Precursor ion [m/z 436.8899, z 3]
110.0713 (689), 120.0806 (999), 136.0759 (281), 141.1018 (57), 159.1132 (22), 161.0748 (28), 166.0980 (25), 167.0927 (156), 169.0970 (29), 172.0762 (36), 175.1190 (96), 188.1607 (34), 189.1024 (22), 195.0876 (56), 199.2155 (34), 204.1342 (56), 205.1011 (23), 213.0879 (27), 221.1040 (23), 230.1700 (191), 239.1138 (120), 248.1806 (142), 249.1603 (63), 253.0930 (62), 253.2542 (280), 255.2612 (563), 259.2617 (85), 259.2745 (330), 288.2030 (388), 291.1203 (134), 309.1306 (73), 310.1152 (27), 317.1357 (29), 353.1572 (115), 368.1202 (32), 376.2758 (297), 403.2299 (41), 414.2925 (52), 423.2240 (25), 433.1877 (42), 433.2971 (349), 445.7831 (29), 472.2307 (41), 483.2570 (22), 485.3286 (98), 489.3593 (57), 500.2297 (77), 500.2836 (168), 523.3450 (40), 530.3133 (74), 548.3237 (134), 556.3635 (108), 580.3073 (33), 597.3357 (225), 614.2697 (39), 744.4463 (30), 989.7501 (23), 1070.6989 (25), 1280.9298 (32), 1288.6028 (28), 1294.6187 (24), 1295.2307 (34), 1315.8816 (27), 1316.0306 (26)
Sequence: HTNFNFDGK(tmt)
Confidence: high
Formula: C56[13C]4H86N15[15N]O17
Mass error: +1.3 ppm
Matched intensity: 42%
Bond coverage: 7 of 8
Species: Mytilus galloprovincialis
Neutral mass: 1307.648 Da
Peak assignments: 120.0806 (Imm-F), 110.0713 (Imm-H), 433.2971 (y2), 376.2758 (y1), 230.1700 (tag ion), 548.3237 (y3), 239.1138 (b2), 353.1572 (b3), 500.2297 (b4), 530.3133 (y3-H2O), 472.2307 (a4), 614.2697 (b5), 221.1040 (b2-H2O)

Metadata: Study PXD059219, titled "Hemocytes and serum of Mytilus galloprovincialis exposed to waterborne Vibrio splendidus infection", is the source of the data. The sample comes from Mytilus galloprovincialis. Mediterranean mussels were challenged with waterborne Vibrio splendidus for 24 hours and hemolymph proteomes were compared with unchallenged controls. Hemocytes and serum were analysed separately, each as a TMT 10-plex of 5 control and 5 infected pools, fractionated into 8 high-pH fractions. Protease used: trypsin. Note that the instrument was LTQ Orbitrap Elite.